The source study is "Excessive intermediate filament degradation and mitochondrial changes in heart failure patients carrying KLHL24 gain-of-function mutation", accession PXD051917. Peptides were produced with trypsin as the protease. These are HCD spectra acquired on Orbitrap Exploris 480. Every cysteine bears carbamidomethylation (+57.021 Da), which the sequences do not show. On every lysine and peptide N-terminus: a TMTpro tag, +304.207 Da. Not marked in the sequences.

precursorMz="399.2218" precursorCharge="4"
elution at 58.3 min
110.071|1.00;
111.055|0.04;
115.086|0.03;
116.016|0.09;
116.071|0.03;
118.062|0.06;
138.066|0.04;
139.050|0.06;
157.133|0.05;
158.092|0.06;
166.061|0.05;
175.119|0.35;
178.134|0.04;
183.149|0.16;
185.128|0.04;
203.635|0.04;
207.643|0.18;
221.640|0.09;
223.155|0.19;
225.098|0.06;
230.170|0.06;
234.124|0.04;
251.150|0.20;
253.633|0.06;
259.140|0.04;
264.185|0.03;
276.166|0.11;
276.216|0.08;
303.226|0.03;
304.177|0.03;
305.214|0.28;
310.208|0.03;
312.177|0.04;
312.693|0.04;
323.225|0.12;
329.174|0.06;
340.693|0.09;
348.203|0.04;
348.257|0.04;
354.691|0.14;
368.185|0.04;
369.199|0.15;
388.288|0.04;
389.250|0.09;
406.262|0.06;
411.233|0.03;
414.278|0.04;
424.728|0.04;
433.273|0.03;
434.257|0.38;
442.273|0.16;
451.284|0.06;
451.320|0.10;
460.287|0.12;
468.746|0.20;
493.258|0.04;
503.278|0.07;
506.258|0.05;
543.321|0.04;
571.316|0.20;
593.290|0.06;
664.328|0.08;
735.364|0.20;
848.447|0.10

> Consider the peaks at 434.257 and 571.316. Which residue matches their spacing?
A gap of 137.059 fits histidine (H), residue mass 137.059.

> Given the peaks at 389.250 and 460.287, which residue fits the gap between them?
The match is alanine (A): gap 71.037, residue mass 71.037.

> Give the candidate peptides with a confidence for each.
EHHIDPTAITR
Reliability: 99%
Alternative assignments: nothing close

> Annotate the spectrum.
y1 at 175.12 | y2 at 276.17 | y3 at 389.25 | y4 at 460.29 | b1 at 434.26 | b2 at 571.32 | b3^2 at 354.69 | b4^2 at 411.23 | b5^2 at 468.75 | y1-NH3 at 158.09 | y2-NH3 at 259.14 | y4-H2O at 442.27 | y4-H2O^2 at 221.64 | y9-H2O^2 at 503.28 | a1 at 406.26 | a2 at 543.32 | internal AI-CO at 157.13 | internal AI at 185.13 | internal HI-CO at 223.16 | internal HI at 251.15 | Imm-H at 110.07 | tag ion at 305.21

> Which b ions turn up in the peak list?
b1, b2, b3, b4 and b5.

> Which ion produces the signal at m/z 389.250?
m/z 389.250 is due to y3, that is, the last 3 residues (ITR), charge 1+.

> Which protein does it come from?
Plasmanylethanolamine desaturase 1 (PEDS1, A5PLL7), residues 119 to 129.